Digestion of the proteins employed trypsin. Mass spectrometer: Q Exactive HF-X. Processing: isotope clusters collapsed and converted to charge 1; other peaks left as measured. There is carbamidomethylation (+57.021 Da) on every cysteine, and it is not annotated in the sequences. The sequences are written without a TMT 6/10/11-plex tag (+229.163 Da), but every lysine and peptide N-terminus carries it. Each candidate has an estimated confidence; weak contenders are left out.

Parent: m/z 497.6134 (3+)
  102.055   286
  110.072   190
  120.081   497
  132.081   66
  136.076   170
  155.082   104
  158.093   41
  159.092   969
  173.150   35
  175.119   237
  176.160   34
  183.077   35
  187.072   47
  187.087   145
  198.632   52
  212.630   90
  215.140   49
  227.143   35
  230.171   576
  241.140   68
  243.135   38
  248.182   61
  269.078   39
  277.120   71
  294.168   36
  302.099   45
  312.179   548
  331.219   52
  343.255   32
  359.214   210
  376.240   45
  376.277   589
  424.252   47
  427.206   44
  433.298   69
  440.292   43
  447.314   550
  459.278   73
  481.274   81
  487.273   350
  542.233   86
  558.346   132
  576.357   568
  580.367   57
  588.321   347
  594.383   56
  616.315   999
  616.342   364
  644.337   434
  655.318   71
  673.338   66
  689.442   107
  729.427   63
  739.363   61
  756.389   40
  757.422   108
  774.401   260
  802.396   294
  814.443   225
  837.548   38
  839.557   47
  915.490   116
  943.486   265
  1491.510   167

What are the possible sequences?
1. EQEWIEAK (prob. 99%)

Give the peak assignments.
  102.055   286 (imm. E)
  110.072   190 (?)
  120.081   497 (?)
  132.081   66 (?)
  136.076   170 (?)
  155.082   104 (?)
  158.093   41 (?)
  159.092   969 (imm. W)
  173.150   35 (?)
  175.119   237 (?)
  176.160   34 (?)
  183.077   35 (?)
  187.072   47 (?)
  187.087   145 (?)
  198.632   52 (?)
  212.630   90 (?)
  215.140   49 (IE-CO internal)
  227.143   35 (?)
  230.171   576 (cleaved tag)
  241.140   68 (?)
  243.135   38 (IE internal)
  248.182   61 (?)
  269.078   39 (?)
  277.120   71 (?)
  294.168   36 (?)
  302.099   45 (?)
  312.179   548 (?)
  331.219   52 (a1)
  343.255   32 (?)
  359.214   210 (b1)
  376.240   45 (?)
  376.277   589 (y1)
  424.252   47 (?)
  427.206   44 (?)
  433.298   69 (?)
  440.292   43 (?)
  447.314   550 (y2)
  459.278   73 (a2)
  481.274   81 (?)
  487.273   350 (b2)
  542.233   86 (?)
  558.346   132 (y3-H2O)
  576.357   568 (y3)
  580.367   57 (?)
  588.321   347 (a3)
  594.383   56 (?)
  616.315   999 (b3)
  616.342   364 (?)
  644.337   434 (?)
  655.318   71 (?)
  673.338   66 (?)
  689.442   107 (y4)
  729.427   63 (?)
  739.363   61 (?)
  756.389   40 (?)
  757.422   108 (?)
  774.401   260 (a4)
  802.396   294 (b4)
  814.443   225 (?)
  837.548   38 (?)
  839.557   47 (?)
  915.490   116 (?)
  943.486   265 (?)
  1491.510   167 (?)

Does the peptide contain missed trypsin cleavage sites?
No.

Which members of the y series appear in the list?
y1, y2, y3 and y4.